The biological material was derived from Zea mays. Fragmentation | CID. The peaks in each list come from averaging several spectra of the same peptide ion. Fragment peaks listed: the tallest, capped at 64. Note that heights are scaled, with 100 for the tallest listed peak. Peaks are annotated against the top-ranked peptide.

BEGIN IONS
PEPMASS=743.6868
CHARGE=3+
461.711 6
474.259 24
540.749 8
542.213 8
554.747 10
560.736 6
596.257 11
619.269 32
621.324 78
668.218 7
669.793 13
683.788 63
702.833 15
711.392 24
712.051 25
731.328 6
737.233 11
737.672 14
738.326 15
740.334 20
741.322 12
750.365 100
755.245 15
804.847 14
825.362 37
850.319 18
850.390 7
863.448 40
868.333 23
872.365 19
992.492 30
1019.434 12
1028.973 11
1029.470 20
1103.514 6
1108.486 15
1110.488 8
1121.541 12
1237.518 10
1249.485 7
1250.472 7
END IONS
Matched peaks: {"461.711": "b9++", "474.259": "y4+", "542.213": "int(PWEE)", "554.747": "b10++", "619.269": "b11++", "621.324": "y5+", "683.788": "b12++", "702.833": "y11++", "731.328": "b13-H2O++", "737.672": "p-H2O+++", "738.326": "b7+", "740.334": "b13++", "750.365": "y6+", "804.847": "b14++", "825.362": "b8+", "850.390": "y14++", "863.448": "y7+", "992.492": "y8+", "1028.973": "y17++", "1029.470": "y17++ M+1", "1103.514": "y9-H2O+", "1108.486": "b10+", "1121.541": "y9+", "1237.518": "b11+"}
ID: TAEEVHASPWEELEFDIAR (99%)
Modified residues: none; Explained intensity: 73%; Bond coverage: 11 of 18